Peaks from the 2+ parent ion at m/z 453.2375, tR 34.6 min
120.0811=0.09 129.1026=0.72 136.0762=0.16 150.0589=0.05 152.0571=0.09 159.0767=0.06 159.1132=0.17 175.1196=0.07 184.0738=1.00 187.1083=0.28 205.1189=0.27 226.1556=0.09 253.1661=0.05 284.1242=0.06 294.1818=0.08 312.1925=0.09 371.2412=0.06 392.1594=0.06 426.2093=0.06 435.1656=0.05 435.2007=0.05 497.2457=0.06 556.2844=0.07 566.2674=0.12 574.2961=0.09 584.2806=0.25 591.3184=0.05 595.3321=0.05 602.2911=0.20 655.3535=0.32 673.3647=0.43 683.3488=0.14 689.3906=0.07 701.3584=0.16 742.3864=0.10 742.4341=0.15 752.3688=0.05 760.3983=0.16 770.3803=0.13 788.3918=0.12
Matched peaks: 187.1083 y2-18, 205.1189 y2, 426.2093 b4-18, 497.2457 b5-18, 574.2961 a6, 584.2806 b6-18, 602.2911 b6, 673.3647 a7, 683.3488 b7-18, 689.3906 y7, 701.3584 b7, 760.3983 a8, 770.3803 b8-18, 788.3918 b8
Sequence: ESARASVSV, high
Elemental formula: C36H64N12O15 | Calculated monoisotopic mass: 904.4614 Da | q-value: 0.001 | Species: Homo sapiens | Measured neutral mass: 904.460 Da

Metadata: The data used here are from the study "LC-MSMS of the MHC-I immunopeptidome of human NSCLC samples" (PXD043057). The sample analysed here came from Homo sapiens. Enzyme field: none; sample not digested. The measurements were made on orbitrap.